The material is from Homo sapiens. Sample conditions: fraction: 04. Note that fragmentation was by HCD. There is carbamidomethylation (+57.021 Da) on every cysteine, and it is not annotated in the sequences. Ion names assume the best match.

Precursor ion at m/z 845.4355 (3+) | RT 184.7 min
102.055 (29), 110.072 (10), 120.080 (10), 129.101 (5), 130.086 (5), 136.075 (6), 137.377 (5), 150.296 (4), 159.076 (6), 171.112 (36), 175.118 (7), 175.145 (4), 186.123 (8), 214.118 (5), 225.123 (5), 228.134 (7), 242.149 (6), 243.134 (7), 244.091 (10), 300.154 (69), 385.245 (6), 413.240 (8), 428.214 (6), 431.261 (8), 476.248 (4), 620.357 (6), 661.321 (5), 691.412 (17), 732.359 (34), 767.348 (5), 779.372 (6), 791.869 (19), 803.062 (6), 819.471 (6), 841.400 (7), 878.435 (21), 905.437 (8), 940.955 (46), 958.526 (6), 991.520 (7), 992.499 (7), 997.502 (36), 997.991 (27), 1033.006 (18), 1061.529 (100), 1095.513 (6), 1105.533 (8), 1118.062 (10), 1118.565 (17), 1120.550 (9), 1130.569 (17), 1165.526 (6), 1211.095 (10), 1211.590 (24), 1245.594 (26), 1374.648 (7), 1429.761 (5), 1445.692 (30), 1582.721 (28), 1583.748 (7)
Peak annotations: 1061.529 y(20)^2 | 300.154 b(3) | 940.955 y(17)^2 | 997.502 y(18)^2 | 171.112 b(2) | 732.359 y(6) | 1445.692 y(13) | 102.055 E immonium | 1582.721 y(14) | 1245.594 y(11) | 1211.590 y(23)^2 M+1 | 791.869 y(14)^2 | 1033.006 y(19)^2 | 1118.565 y(21)^2 M+1 | 1130.569 y(10) | 1211.095 y(23)^2 | 1118.062 y(21)^2 | 110.072 H immonium | 905.437 y(16)^2 | 413.240 b(4) | 243.134 internal-EL | 1374.648 y(12) | 841.400 y(15)^2 | 992.499 b(20)-18^2 | 228.134 internal-QV | 175.118 y(1) | 958.526 y(8) | 242.149 internal-LGA | 385.245 a(4) | 661.321 y(5) | 225.123 internal-EL-18
Putative peptide: LGELGAIAQVHAEN[Deamidated]GDIIAQEQTR (confident)
Monoisotopic mass: 2533.2772 Da
Error: +2.9 ppm
Intensity explained: 74%
From protein: Dihydropyrimidinase-related protein 3 (DPYSL3, Q14195)
Protein positions: 188-211
Measured neutral mass: 2533.285 Da
Stretches of unproven order: G15-D16, Q20-T23